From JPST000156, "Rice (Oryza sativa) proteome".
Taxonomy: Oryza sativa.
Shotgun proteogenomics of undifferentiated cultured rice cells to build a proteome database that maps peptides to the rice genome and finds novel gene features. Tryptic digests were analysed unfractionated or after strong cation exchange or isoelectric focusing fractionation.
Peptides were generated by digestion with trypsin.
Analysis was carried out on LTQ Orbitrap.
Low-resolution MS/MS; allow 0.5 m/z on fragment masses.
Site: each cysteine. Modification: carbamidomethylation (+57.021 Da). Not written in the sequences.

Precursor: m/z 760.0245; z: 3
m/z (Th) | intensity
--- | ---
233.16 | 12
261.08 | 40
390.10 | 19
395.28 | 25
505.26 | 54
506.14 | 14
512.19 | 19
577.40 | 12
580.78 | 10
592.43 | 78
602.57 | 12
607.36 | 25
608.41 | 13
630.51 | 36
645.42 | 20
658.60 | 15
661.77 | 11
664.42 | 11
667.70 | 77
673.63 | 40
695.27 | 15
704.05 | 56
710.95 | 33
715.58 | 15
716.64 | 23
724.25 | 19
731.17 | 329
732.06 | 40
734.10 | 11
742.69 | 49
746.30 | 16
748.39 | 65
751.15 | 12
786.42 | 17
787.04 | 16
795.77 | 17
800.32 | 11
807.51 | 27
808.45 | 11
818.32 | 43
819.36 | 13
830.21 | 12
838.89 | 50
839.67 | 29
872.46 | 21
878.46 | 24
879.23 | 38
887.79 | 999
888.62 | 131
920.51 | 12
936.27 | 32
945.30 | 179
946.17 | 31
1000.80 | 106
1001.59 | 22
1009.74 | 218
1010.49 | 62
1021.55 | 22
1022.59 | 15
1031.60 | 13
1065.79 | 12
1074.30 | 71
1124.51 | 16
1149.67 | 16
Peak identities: y8 = 872.46 | y13^2+ = 731.17 | y15^2+ +SE = 838.89 | y16^2+ +P = 887.79 | y17^2+ +D = 945.30 | y17^3+ = 630.51 | y19^2+ +EE = 1074.30 | y19^3+ = 716.64 | b2 +ME = 261.08 | b4 +ED = 505.26 | b7 +PSE = 818.32 | b12^2+ = 704.05 | y16-18^2+ = 878.46 | y18-18^2+ = 1000.80 | y9 or y18^2+ = 1009.74 | b4 iso1 = 506.14 | b7 iso1 = 819.36
Hits:
  MEEDPSEPCHGHITSLAVLR, probability 99%
Elemental formula: C95H152N28O33S2; Monoisotopic mass: 2277.0518 Da; Error: -0.1 ppm; Explained intensity: 65%; Cleavages seen: 7 of 19; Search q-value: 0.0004; Measured neutral mass: 2277.052 Da; Residues the ladder does not order: S6-E7, P8-H12, I13-R20